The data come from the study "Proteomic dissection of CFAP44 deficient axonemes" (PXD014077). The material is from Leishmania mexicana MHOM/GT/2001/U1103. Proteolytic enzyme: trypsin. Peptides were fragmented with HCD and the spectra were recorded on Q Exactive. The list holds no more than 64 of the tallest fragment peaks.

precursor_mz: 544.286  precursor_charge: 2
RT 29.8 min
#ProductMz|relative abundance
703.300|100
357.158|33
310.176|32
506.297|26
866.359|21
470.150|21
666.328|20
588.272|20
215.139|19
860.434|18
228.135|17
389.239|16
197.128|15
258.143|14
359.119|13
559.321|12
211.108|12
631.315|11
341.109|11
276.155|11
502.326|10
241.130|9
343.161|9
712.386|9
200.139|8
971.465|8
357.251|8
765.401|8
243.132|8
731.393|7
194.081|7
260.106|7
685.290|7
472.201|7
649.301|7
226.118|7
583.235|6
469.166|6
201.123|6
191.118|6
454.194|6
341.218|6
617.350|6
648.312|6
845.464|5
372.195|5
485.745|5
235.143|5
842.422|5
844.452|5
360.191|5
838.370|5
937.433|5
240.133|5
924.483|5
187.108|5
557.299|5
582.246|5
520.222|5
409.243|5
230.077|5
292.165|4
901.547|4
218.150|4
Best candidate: VQENDLLEK
Match probability: 0.99
Elemental formula: C46H78N12O18; Theoretical neutral mass: 1086.5557 Da; Intensity explained: 26%; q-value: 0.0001; Protein: Uncharacterized protein (LMXM_36_5340, E9ATW8); Protein positions: 109-117; Protein's organism: Leishmania mexicana
Annotation: 200.139 (a2), 211.108 (b2-NH3), 228.135 (b2), 258.143 (y2-H2O), 276.155 (y2), 341.109 (END-H2O internal), 343.161 (NDL internal), 359.119 (END internal), 389.239 (y3), 454.194 (b4-NH3), 472.201 (ENDL internal), 485.745 (y8-H2O++), 502.326 (y4), 617.350 (y5), 731.393 (y6), 842.422 (y7-H2O), 860.434 (y7), 971.465 (y8-NH3)